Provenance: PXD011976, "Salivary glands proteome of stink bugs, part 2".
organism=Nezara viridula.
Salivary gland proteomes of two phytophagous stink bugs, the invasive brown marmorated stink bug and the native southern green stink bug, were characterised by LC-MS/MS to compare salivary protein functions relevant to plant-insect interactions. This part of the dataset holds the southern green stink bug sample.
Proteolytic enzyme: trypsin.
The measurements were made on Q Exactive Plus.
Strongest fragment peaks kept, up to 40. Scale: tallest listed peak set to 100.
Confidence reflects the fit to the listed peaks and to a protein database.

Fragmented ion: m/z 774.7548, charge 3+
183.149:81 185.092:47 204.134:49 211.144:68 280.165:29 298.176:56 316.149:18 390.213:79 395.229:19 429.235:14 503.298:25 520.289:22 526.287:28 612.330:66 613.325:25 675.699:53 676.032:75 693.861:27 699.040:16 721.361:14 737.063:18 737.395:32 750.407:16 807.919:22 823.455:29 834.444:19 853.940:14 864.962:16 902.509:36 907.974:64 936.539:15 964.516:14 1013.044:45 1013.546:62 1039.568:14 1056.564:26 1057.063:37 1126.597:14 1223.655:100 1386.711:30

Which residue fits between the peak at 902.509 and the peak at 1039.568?
They sit 137.059 apart, and that matches histidine (H) (residue mass 137.059).

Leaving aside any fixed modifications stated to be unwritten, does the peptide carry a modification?
No, none.

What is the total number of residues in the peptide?
Length: 21 residues.

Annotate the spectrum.
y(2) at 204.134 | y(3) at 390.213 | y(4) at 503.298 | y(8) at 902.509 | y(9) at 1039.568 | y(9)^2 at 520.289 | y(10) at 1126.597 | y(11) at 1223.655 | y(11)^2 at 612.330 | y(12) at 1386.711 | y(12)^2 at 693.861 | y(13)^2 at 750.407 | y(14)^2 at 807.919 | y(16)^2 at 907.974 | y(17)^2 at 964.516 | y(18)^2 at 1013.044 | y(18)^3 at 675.699 | y(19)^2 at 1056.564 | y(20)^3 at 737.063 | b(2) at 211.144 | b(3) at 298.176 | b(4) at 395.229 | b(8) at 823.455 | b(9) at 936.539 | b(16)^2 at 853.940 | b(3)-H2O at 280.165 | a(2) at 183.149 | int PS at 185.092 | int SLD at 316.149 | int ISLD at 429.235 | int PISLD at 526.287 | y(18)^3+i at 676.032 | y(20)^3+i at 737.395 | y(18)^2+i at 1013.546 | y(19)^2+i at 1057.063

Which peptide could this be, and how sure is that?
LPSPISLDIYPSHSQALIWGK, 99%